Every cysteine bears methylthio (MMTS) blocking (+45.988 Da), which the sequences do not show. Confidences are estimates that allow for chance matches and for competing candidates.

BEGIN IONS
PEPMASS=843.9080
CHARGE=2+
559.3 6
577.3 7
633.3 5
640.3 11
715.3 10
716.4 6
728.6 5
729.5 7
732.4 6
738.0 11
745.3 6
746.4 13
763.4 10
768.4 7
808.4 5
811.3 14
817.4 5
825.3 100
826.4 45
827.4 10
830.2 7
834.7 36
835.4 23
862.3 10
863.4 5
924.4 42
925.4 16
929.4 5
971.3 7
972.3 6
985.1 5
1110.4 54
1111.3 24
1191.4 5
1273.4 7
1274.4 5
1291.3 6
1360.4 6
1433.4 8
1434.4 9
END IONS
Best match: VLNSYWVGQDNTYK
Match confidence: 0.99
Modified residues: none
Chemical formula: C77H111N19O24
Precursor mass error: -2.1 ppm
Share of listed intensity explained: 71%
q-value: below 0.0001
From protein: Ribosomal protein L15 (BEMITA_LOCUS8339, A0A7S5HG42)
Taxon: Bemisia tabaci
Neutral mass: 1685.801 Da
Fragment matches: y5 (640.3), y6 (768.4), y7 (825.3), y8 (924.4), y9 (1110.4), y12(2+) (738.0), b5 (577.3), b6 (763.4), b7 (862.3), y7-NH3 (808.4), b5-H2O (559.3), b6-H2O (745.3), b6-NH3 (746.4), prec-H2O(2+) (834.7), y7 13C (826.4), b7 13C (863.4), y8 13C (925.4), y9 13C (1111.3)

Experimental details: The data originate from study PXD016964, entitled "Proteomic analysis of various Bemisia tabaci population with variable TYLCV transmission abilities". The material is from Bemisia tabaci. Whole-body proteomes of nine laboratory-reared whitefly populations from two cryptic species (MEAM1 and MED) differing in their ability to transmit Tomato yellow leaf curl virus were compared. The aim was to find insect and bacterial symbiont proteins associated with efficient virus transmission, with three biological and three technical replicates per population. Conditions of this sample: material: whole adult insects; medium: cotton seedlings. Protease used: trypsin. Instrument = LTQ Orbitrap Velos. The fragment scans are low resolution (about ±0.5 m/z).